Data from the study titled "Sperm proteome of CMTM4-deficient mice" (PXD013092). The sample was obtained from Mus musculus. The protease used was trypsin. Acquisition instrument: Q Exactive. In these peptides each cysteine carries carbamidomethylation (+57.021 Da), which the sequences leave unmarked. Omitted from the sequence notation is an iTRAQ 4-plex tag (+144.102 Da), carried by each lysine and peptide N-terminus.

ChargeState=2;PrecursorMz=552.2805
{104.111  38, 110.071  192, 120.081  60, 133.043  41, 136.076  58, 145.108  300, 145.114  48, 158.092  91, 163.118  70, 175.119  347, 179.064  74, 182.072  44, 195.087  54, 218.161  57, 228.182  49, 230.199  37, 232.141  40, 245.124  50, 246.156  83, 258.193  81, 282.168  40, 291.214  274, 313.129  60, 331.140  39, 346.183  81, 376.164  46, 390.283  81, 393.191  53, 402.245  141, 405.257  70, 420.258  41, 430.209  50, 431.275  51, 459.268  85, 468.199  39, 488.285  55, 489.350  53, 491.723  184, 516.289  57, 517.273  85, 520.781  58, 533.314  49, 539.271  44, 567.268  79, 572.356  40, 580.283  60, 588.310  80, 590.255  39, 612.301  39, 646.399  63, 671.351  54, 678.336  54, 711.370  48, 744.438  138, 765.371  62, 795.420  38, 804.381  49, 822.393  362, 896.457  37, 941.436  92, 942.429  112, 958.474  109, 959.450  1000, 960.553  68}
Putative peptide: HGSWVMSR - 0.99
Mods: only the fixed ones
Theoretical neutral mass: 1102.5464 Da
Intensity explained: 30%
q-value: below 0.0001
Protein match: Dimethylaniline monooxygenase [N-oxide-forming] 2 (Fmo2, Q8K2I3)
Protein positions: 216-223
Organism: Mus musculus
Neutral mass: 1102.546 Da
Ion assignments:
822.393,y7
175.119,y1
145.108,tag ion
110.071,H immonium
158.092,y1-17
765.371,y6
313.129,int(GSW-18)
678.336,y5
393.191,y3
430.209,int(GSWV)
245.124,y2-17
804.381,y7-18
711.370,b5
376.164,y3-17
282.168,b1
612.301,b4
331.140,int(GSW)